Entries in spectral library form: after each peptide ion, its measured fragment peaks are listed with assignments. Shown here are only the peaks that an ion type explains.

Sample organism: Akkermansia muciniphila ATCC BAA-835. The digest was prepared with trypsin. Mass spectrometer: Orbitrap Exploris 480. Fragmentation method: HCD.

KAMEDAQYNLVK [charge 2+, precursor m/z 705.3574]
129.102|100 = y1-H2O;
1210.577|52 = y10;
1281.614|50 = y11;
1051.451|42 = b9;
147.113|35 = y1;
1164.535|34 = b10;
1079.537|32 = y9;
950.494|31 = y8;
696.845|31 = precursor-NH3^2;
774.344|30 = b7;
835.466|24 = y7;
696.349|23 = precursor-H2O^2;
246.181|22 = y2;
937.409|20 = b8;
1263.604|16 = b11;
130.086|15 = y1-NH3;
200.139|15 = b2;
636.376|14 = y5;
575.247|14 = b5;
136.076|13 = imm(Y);
101.071|12 = imm(Q);
473.308|11 = y4;
582.771|11 = b10^2;
526.229|10 = b9^2;
101.107|10 = a1;
278.113|9 = int(YN);
331.180|9 = b3;
764.432|9 = y6;
359.265|8 = y3;
646.282|8 = b6;
183.113|7 = b2-NH3;
1034.428|7 = b9-NH3;
460.223|7 = b4;
1147.501|6 = b10-NH3;
1136.538|6 = a10;
313.168|6 = b3-H2O
How sure: secure, 99%

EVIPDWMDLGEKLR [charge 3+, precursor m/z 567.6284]
680.339|100 = y11^2;
201.123|52 = a2;
453.895|46 = y11^3;
229.118|43 = b2;
830.471|43 = y7;
574.299|36 = y9^2;
961.513|33 = y8;
602.360|31 = y5;
631.812|31 = y10^2;
715.445|29 = y6;
213.087|26 = int(PD);
399.166|22 = int(PDW);
1147.592|22 = y9;
645.232|19 = int(PDWMD);
358.227|16 = y6^2;
1262.622|16 = y10;
159.091|14 = imm(W);
211.107|11 = b2-H2O;
736.882|10 = y12^2;
565.789|9 = y9-NH3^2;
185.092|9 = int(PD-CO);
481.261|8 = y8^2;
175.119|7 = y1;
302.113|7 = int(DW);
416.297|6 = y3;
545.339|6 = y4;
274.118|5 = int(DW-CO);
671.328|5 = y11-H2O^2;
433.154|5 = int(DWM);
288.203|4 = y2;
530.207|4 = int(PDWM);
342.201|4 = b3;
758.318|4 = int(PDWMDL);
102.055|4 = a1;
415.740|3 = y7^2;
548.178|2 = int(DWMD);
813.447|2 = y7-NH3;
301.685|2 = y5^2;
326.172|2 = int(IPD);
324.190|2 = b3-H2O;
623.304|2 = y10-NH3^2
How sure: secure, 99%